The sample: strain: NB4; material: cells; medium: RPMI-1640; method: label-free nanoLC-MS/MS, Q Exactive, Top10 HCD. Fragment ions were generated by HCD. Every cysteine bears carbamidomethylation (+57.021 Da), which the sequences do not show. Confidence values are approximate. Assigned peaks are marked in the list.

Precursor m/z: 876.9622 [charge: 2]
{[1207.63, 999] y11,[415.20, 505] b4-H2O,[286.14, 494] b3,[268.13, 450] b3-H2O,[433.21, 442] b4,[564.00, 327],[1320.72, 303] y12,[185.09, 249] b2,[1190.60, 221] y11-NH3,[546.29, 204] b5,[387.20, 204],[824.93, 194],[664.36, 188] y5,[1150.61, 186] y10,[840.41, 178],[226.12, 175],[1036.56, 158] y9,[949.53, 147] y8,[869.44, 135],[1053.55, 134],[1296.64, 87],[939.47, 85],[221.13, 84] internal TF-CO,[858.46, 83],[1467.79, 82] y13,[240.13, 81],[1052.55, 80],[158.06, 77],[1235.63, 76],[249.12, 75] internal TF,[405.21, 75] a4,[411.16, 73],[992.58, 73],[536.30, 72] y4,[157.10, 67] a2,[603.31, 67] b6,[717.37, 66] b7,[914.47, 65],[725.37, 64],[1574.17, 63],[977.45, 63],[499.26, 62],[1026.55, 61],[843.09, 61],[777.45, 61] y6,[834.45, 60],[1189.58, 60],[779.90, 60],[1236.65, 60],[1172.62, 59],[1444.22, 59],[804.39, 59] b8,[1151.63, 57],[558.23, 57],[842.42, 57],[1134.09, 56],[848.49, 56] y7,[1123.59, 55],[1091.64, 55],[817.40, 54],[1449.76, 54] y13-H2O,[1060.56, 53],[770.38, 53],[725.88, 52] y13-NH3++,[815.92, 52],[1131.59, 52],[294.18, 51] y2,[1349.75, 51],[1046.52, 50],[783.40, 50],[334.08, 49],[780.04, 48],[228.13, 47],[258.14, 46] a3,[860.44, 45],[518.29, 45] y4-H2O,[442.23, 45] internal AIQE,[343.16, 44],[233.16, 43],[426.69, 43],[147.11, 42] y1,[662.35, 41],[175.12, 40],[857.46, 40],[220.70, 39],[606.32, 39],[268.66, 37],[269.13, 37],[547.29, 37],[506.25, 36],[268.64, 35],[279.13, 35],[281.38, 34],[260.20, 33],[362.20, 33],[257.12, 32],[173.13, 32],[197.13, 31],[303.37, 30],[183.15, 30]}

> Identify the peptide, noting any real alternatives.
  (+42.01)-AATFIGNSTAIQELFK (prob. 99%)